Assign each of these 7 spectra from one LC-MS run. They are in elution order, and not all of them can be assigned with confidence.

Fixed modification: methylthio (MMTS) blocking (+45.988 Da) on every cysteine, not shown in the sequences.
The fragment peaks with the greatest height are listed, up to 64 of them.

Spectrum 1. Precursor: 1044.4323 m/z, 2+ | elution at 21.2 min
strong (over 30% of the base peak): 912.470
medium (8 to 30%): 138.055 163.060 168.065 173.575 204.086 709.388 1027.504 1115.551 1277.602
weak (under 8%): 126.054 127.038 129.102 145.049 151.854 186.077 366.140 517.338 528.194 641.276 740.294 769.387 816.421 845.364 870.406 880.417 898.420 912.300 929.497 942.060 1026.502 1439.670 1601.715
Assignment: KCQMM[Oxidation]FTDEDATVNHQK
Conf.: 0.15
Also possible: KCQM[Oxidation]MFTDEDATVNHQK (0.15)
Positional isomers that this scan does not fully resolve.
Precursor neutral mass: 2086.850 Da
Identified fragments (top candidate): 129.102 (y1-H2O), 912.470 (y8)

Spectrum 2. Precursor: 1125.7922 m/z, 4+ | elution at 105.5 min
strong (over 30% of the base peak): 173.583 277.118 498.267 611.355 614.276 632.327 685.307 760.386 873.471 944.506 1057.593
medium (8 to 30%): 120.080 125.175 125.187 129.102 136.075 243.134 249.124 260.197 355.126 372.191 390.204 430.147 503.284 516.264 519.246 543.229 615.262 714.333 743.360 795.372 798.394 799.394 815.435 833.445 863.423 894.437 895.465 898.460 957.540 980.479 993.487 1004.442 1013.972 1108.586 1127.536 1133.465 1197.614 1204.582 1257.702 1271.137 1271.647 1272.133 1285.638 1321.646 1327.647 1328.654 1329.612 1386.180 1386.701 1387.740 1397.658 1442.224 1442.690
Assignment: EFLEPDSWETLDQQQLFTEDELKEYESIIAIQENELK
Conf.: 0.90
Modified residues: none | Chemical formula: C201H303N45O72 | Monoisotopic mass: 4499.1432 Da | Mass error: -0.8 ppm | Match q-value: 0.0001 | Precursor neutral mass: 4499.140 Da | Order not shown by the fragments: E1-F2, P5-W8, E9-L16, T18-E26, S27-I28, N34-E35, L36-K37
Identified fragments: 120.080 (Imm-F), 129.102 (y1-H2O), 136.075 (Imm-Y), 243.134 (int(LE)), 249.124 (a2), 260.197 (y2), 277.118 (b2), 372.191 (b3-H2O), 390.204 (b3), 498.267 (int(QQQL)), 503.284 (y4), 519.246 (b4), 632.327 (y5), 743.360 (y6-NH3), 760.386 (y6), 873.471 (y7), 895.465 (y15-NH3^2), 944.506 (y8), 1004.442 (b8), 1057.593 (y9), 1197.614 (y20^2), 1257.702 (y11), 1271.137 (y21^2), 1271.647 (y21^2+i), 1329.612 (b11-H2O)

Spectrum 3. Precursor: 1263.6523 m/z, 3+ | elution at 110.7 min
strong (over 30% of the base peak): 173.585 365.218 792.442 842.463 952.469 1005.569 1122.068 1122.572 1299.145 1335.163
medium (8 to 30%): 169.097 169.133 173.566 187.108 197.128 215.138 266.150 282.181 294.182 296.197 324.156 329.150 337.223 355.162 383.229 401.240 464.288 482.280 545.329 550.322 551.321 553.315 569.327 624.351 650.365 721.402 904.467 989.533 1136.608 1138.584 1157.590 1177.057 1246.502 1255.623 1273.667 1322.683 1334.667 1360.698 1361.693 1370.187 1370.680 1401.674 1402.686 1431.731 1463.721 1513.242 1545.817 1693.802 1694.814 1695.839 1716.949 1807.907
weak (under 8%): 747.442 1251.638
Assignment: VSLTPAPVVWAAPGEAPPELLCLASHFFPAEGLEVK
Conf.: 0.90
Modified residues: only the fixed ones | Chemical formula: C177H270N40O48S2 | Monoisotopic mass: 3787.9358 Da | Mass error: -0.2 ppm | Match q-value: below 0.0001 | Precursor neutral mass: 3787.935 Da | Order not shown by the fragments: V1-S2, L3-T4, P5-A6, P7-W10, P13-E15, P17-L21, C22-L23, P29-E31, G32-K36
Identified fragments: 169.097 (b2-H2O), 187.108 (b2), 266.150 (int(PAP)), 282.181 (b3-H2O), 296.197 (int(PVV)), 324.156 (int(PPE)), 355.162 (int(APGE)), 365.218 (int(PAPV)), 383.229 (b4-H2O), 401.240 (b4), 464.288 (int(PAPVV)), 482.280 (int(PVVW)), 545.329 (y5), 550.322 (int(PPELL)), 551.321 (b6-H2O), 553.315 (int(PVVWA)), 569.327 (b6), 624.351 (int(PVVWAA)), 650.365 (int(PAPVVW)), 747.442 (b8-H2O), 842.463 (y8), 989.533 (y9), 1122.068 (y20^2), 1122.572 (y20^2+i), 1136.608 (y10), 1157.590 (y21^2), 1273.667 (y11), 1299.145 (y24^2), 1334.667 (y25^2), 1335.163 (y25^2+i), 1360.698 (y12), 1361.693 (y12+i), 1370.187 (y26^2), 1370.680 (y26^2+i), 1431.731 (y13), 1693.802 (y15), 1694.814 (y15+i)

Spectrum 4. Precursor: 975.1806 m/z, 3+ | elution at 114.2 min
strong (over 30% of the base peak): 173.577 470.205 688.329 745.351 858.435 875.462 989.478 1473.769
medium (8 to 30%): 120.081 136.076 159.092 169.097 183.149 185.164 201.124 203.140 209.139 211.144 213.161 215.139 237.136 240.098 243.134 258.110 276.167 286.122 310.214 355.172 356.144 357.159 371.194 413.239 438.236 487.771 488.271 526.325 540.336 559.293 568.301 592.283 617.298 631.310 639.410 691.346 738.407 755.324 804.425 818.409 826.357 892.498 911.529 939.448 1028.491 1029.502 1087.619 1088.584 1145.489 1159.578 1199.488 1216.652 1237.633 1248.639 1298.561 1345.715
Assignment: none found
Precursor neutral mass: 2922.520 Da
Seems to contain ions of: VLAELLPQYLDQSCFAVMLGGPEETR, charge 3, m/z 975.81; its peaks: 213.161 (b2), 276.167 (y2), 413.239 (b4), 526.325 (b5), 639.410 (b6), 688.329 (y6), 745.351 (y7), 858.435 (y8), 989.478 (y9), 1159.578 (y11)

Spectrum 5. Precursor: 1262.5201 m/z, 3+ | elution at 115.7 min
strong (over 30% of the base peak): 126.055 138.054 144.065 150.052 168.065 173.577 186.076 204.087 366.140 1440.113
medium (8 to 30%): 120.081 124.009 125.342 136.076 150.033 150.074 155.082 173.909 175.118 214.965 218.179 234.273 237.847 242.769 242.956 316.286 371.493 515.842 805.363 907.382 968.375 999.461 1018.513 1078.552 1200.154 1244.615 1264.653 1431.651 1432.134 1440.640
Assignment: unidentified
Precursor neutral mass: 3784.538 Da

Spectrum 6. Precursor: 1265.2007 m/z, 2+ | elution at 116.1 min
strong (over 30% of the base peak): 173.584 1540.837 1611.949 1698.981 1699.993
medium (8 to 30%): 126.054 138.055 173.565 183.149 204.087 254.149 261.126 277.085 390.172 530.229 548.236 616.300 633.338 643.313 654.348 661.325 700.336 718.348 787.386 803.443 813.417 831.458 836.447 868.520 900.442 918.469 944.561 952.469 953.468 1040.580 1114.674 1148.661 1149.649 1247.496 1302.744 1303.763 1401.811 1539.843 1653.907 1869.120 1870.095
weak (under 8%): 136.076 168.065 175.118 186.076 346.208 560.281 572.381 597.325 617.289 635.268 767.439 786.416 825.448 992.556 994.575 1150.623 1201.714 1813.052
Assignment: GTLM[Oxidation]ELGISPIVTSGLIMQLLAGAK
Conf.: 0.99
Modified residues: oxidation on M4 | Chemical formula: C112H197N27O34S2 | Monoisotopic mass: 2528.3958 Da | Mass error: -3.5 ppm | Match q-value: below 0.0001 | Precursor neutral mass: 2528.387 Da | Order not shown by the fragments: G1-E5, P10-I11, G15-L16, I17-Q19, A22-K25
Identified fragments: 254.149 (b3-H2O), 346.208 (y4), 390.172 (int(LM[Oxidation]E)), 530.229 (b5-H2O), 548.236 (b5), 572.381 (y6), 597.325 (b6-CH4SO), 643.313 (b6-H2O), 654.348 (b7-CH4SO), 661.325 (b6), 700.336 (b7-H2O), 718.348 (b7), 813.417 (b8-H2O), 900.442 (b9-H2O), 918.469 (b9), 944.561 (y9), 1114.674 (y11), 1201.714 (y12), 1302.744 (y13), 1401.811 (y14), 1611.949 (y16), 1698.981 (y17), 1699.993 (y17+i), 1869.120 (y19)

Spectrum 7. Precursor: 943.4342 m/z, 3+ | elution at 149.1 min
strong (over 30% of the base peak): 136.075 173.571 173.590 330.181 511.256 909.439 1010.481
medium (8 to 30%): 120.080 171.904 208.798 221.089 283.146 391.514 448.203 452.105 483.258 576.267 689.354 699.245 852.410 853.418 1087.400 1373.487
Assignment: unknown
Precursor neutral mass: 2827.281 Da

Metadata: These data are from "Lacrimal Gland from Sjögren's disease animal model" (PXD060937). In terms of species, the sample is from Mus musculus. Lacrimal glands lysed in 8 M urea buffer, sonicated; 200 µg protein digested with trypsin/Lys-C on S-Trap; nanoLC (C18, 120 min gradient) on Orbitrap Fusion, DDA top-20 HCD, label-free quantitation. The sample: material: lacrimal gland; strain: BALB/c; health: healthy control; time: 38 weeks of age; extract: urea lysate, S-Trap tryptic digest. Enzyme: trypsin. MS2 spectra: HCD, acquired on Orbitrap Fusion ETD.